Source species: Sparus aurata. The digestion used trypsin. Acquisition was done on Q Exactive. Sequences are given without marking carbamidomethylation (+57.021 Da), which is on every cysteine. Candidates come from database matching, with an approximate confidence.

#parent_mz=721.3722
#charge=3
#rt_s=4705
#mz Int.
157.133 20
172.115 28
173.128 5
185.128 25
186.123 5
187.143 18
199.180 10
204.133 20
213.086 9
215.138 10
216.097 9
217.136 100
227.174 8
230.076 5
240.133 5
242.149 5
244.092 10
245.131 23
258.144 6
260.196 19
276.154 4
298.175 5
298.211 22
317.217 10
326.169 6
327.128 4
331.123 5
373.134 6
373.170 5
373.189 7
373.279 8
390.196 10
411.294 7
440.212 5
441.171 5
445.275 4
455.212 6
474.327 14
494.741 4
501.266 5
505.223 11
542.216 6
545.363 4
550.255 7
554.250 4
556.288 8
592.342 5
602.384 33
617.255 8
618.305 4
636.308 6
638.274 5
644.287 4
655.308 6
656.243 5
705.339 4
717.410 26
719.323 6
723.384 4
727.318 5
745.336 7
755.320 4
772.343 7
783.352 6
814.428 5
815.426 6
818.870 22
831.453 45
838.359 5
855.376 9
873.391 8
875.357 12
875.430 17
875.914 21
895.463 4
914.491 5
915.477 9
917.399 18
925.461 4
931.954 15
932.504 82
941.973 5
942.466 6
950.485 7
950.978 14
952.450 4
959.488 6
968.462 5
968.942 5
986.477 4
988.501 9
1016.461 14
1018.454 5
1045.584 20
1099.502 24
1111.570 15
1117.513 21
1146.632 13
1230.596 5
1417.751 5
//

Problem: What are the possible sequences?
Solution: MIQDEKGDVTITNDGATILK (99%)

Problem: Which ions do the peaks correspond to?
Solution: 186.123 (int(KG)), 187.143 (y3++), 199.180 (int(IL-CO)), 215.138 (int(TI)), 216.097 (int(TN)), 217.136 (a2), 227.174 (int(IL)), 230.076 (int(ND)), 240.133 (int(EK-H2O)), 242.149 (int(IQ)), 244.092 (int(QD)), 245.131 (b2), 258.144 (int(EK)), 260.196 (y2), 331.123 (int(TND)), 373.134 (int(QDE)), 373.170 (int(DEK)), 373.189 (b3), 373.279 (y3), 474.327 (y4), 545.363 (y5), 550.255 (b10-H2O++), 602.384 (y6), 617.255 (b5), 717.410 (y7), 772.343 (b14-NH3++), 814.428 (y8-NH3), 831.453 (y8), 895.463 (y17++), 914.491 (y9-H2O), 915.477 (y9-NH3), 917.399 (b8), 932.504 (y9), 950.485 (y18-H2O++), 950.978 (y18-NH3++), 959.488 (y18++), 1016.461 (b9), 1045.584 (y10), 1099.502 (b10-H2O), 1117.513 (b10), 1146.632 (y11), 1230.596 (b11), 1417.751 (y14)

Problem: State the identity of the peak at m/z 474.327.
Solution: mz=474.327; ion=y4; description=the last 4 residues (TILK), charge 1+

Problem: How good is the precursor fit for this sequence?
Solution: With a calculated m/z of 721.3718, the error comes to +0.5 ppm.

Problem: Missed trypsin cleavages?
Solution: Cleavage did not occur after K6; the total is 1.

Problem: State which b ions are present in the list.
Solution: b2, b3, b5, b8, b9, b10 and b11.